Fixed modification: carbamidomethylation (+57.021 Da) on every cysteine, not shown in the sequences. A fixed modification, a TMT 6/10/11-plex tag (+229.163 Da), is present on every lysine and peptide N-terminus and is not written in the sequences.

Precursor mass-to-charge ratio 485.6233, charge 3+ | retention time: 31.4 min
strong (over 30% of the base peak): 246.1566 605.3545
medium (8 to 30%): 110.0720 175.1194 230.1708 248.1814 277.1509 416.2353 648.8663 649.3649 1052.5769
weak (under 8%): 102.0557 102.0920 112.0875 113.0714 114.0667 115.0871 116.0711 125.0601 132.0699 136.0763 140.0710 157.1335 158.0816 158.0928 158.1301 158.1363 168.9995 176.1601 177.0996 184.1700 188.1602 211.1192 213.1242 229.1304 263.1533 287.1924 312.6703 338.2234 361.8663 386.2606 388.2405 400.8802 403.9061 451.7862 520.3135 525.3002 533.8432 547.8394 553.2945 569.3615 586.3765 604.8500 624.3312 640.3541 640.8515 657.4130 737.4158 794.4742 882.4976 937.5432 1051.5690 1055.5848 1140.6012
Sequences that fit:
* GEHAIKDAR (prob. 0.50)
* GEHALKDAR (prob. 0.50)
The I/L forms fit the peaks equally well.
Observed mass: 1453.848 Da
What each peak is (best match): 175.1194 (y1); 246.1566 (y2); 451.7862 (y6(2+)); 520.3135 (y7(2+)); 287.1924 (b1); 416.2353 (b2); 553.2945 (b3); 277.1509 (b3(2+)); 624.3312 (b4); 312.6703 (b4(2+)); 737.4158 (b5); 547.8394 (b6(2+)); 605.3545 (b7(2+)); 158.0928 (y1-17); 229.1304 (y2-17); 388.2405 (a2); 525.3002 (a3); 586.3765 (int. IKD); 657.4130 (int. AIKD); 102.0557 (E immonium); 110.0720 (H immonium); 112.0875 (R-17 immonium); 230.1708 (tag ion)

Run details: The sample comes from Mus musculus. Recorded for this sample: material: pancreatic islets; extract: acyl-RAC palmitoylated protein enrichment. The digest was prepared with trypsin. Instrument | Q Exactive HF.